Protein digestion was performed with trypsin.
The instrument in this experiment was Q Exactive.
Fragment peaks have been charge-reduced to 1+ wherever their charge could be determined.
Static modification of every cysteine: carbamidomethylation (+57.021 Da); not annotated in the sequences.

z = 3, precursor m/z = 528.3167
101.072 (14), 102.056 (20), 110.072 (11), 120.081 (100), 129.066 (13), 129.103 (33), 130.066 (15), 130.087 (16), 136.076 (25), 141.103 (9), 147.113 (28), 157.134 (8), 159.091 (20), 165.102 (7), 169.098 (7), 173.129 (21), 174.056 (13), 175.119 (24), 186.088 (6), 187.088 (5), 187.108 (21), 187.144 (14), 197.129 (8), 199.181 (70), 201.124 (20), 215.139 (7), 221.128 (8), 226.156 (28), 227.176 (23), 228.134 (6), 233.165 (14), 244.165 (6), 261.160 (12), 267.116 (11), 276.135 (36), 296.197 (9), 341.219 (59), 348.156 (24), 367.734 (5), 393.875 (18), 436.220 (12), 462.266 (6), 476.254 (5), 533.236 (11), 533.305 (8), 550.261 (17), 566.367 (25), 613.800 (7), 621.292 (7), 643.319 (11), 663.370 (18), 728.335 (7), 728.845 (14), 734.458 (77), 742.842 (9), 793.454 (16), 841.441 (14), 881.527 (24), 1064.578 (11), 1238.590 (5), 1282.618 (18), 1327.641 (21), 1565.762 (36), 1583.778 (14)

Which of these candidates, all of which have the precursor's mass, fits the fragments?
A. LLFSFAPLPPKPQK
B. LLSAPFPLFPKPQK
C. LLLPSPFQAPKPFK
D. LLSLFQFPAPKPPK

Option D: LLSLFQFPAPKPPK. Ion types: b and y; matched: 2 for A, 2 for B, 2 for C and 8 for D.

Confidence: very strong, 99%
Labelled peaks: immonium Q 101.07, immonium F 120.08, y1-H2O 129.10, y1-NH3 130.09, y1 147.11, a2 199.18, y2-H2O 226.16, b2 227.18, y2 244.17, b3-H2O 296.20, y3 341.22, y7++ 367.73, internal-SLFQ 476.25, y5 566.37, y7 734.46, y8 881.53